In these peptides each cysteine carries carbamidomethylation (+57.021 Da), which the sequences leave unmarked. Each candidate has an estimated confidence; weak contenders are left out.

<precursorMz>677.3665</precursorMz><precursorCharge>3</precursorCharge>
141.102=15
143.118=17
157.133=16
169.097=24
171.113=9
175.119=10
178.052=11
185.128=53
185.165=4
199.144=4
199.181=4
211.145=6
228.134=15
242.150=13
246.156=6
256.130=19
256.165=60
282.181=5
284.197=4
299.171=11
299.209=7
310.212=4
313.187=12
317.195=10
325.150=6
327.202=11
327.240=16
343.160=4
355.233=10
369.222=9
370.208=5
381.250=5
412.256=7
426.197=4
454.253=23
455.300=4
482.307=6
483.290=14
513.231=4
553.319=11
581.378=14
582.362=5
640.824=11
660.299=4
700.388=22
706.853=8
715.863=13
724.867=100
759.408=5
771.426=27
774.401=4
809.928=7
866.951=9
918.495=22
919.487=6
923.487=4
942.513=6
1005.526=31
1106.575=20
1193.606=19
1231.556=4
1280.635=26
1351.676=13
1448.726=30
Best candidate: LAAVAGVPASSTSFAFVHAAR
Confidence: 0.98
Molecular formula: C92H144N26O26
Precursor mass error: +1.6 ppm
Matched intensity: 83%
Bond coverage: 18 of 20
Protein: Arylmalonate decarboxylase (RAM_40460, A0A9R0UD37)
Residues the ladder does not order: L1-A2, A5-G6
Fragment annotation:
  724.867 y14++
  256.165 b3
  185.128 b2
  1005.526 y9
  1448.726 y14
  771.426 y7
  1280.635 y12
  169.097 internal PA
  454.253 y4
  700.388 y6
  918.495 y8
  1106.575 y10
  1193.606 y11
  256.130 internal PAS
  143.118 internal AV-CO
  157.133 a2
  327.240 a4
  141.102 internal PA-CO
  228.134 internal VAG
  483.290 b6
  715.863 y14-H2O++
  242.150 internal AAV
  1351.676 y13
  313.187 internal AAVA
  327.202 internal VAGV
  299.171 internal AVAG
  553.319 y5
  640.824 y12++
  317.195 y3
  355.233 b4
  175.119 y1
  171.113 internal AV
  919.487 b20-H2O++
  246.156 y2
  582.362 b7
  343.160 internal PASS
  774.401 y15++
  923.487 y19++
  455.300 a6

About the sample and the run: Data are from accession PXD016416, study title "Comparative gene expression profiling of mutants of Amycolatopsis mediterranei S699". Origin (species): Amycolatopsis mediterranei S699. The sample: material: cells. The protease used was trypsin. MS/MS acquired on Q Exactive.